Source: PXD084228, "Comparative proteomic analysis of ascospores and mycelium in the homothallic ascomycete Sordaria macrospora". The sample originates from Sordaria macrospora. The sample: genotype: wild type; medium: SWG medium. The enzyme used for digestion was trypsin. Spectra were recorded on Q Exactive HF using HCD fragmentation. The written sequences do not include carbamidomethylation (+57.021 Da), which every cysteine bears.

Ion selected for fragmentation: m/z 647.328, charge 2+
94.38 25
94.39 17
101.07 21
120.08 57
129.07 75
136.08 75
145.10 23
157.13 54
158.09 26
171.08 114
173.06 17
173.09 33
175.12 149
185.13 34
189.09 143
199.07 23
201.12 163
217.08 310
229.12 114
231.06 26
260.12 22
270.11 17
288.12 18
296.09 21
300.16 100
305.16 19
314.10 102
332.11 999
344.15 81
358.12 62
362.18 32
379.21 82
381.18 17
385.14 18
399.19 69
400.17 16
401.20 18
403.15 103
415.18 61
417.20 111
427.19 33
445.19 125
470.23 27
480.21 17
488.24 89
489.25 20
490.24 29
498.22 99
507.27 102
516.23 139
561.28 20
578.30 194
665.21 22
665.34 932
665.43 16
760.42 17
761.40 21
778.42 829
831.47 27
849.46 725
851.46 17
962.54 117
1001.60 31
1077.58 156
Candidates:
#1 TDDLAISAQGFR	confident, 99%
Matched intensity: 87%
Backbone bonds with an ion: 9 of 11
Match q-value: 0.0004
Neutral mass: 1292.641 Da
Stretches of unproven order: T1-D2, G10-F11
Annotation:
175.12 y1
379.21 y3
507.27 y4
578.30 y5
665.34 y6
778.42 y7
849.46 y8
962.54 y9
1077.58 y10
217.08 b2
332.11 b3
445.19 b4
516.23 b5
158.09 y1-NH3
305.16 y2-NH3
362.18 y3-NH3
490.24 y4-NH3
561.28 y5-NH3
760.42 y7-H2O
761.40 y7-NH3
199.07 b2-H2O
314.10 b3-H2O
427.19 b4-H2O
498.22 b5-H2O
189.09 a2
417.20 a4
488.24 a5
157.13 internal-LA-CO
185.13 internal-LA
201.12 internal-IS
229.12 internal-DL
231.06 internal-DD
300.16 internal-DLA
344.15 internal-DDL
415.18 internal-DDLA
101.07 immonium Q
120.08 immonium F